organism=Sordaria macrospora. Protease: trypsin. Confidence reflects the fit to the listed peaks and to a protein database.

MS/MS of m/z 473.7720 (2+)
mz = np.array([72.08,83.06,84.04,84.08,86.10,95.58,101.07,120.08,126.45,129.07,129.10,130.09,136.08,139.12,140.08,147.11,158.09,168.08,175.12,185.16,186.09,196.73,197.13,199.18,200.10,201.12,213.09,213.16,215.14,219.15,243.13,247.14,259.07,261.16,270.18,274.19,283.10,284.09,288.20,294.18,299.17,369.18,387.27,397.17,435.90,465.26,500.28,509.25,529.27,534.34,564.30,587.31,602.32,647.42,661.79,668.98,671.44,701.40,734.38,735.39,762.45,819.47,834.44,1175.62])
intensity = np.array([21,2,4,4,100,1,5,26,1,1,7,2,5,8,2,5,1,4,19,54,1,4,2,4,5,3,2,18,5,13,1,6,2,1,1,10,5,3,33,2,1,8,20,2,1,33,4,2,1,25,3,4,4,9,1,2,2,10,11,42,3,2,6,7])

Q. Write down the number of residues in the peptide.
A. Residues: 8.

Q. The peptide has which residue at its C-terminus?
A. Arginine (R).

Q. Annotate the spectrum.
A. 175.12 y1, 288.20 y2, 500.28 y4, 587.31 y5, 734.38 y6, 213.16 b2, 158.09 y1-NH3, 185.16 a2, 213.09 internal PD, 219.15 internal VF-CO, 247.14 internal VF, 72.08 imm(V), 86.10 imm(L/I), 120.08 imm(F)

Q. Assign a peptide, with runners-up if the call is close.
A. {"IVFSPDIR": 0.95}
Likely co-fragmented peptide: QGDLFIVR, 2+, precursor 474.27. Ions: 186.09 b2, 274.19 y2, 387.27 y3, 534.34 y4, 647.42 y5, 762.45 y6, 819.47 y7